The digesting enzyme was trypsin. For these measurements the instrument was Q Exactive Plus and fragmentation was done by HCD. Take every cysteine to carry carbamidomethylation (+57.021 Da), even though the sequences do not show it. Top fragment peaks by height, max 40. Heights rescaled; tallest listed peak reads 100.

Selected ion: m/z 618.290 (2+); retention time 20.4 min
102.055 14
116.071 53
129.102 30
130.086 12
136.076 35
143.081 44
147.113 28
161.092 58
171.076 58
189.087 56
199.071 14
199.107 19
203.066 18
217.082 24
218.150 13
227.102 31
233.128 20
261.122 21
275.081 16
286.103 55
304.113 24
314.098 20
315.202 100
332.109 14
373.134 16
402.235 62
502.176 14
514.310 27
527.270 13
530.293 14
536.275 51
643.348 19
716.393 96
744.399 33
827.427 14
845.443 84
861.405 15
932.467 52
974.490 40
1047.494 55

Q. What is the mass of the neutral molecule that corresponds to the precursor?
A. Mass (neutral) 1234.565 Da, computed as (m/z − 1.00728) × 2.

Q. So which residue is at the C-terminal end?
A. Lysine (K).

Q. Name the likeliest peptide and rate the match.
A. {"STDSEVSQSPAK": 0.99}

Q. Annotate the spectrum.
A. {"102.055": "imm(E)", "129.102": "y1-H2O", "130.086": "y1-NH3", "147.113": "y1", "161.092": "a2", "171.076": "b2-H2O", "189.087": "b2", "199.071": "int. TD-H2O", "203.066": "int. DS", "217.082": "int. TD", "218.150": "y2", "286.103": "b3-H2O", "304.113": "b3", "314.098": "int. DSE-H2O", "315.202": "y3", "332.109": "int. DSE", "373.134": "b4-H2O", "402.235": "y4", "502.176": "b5-H2O", "530.293": "y5", "716.393": "y7", "827.427": "y8-H2O", "845.443": "y8", "932.467": "y9", "1047.494": "y10"}
Probable co-eluting peptide: YPETTEGGRPK, charge 2, m/z 617.81; its peaks: b2 261.122, y5 514.310, y6 643.348, y7 744.399, y9 974.490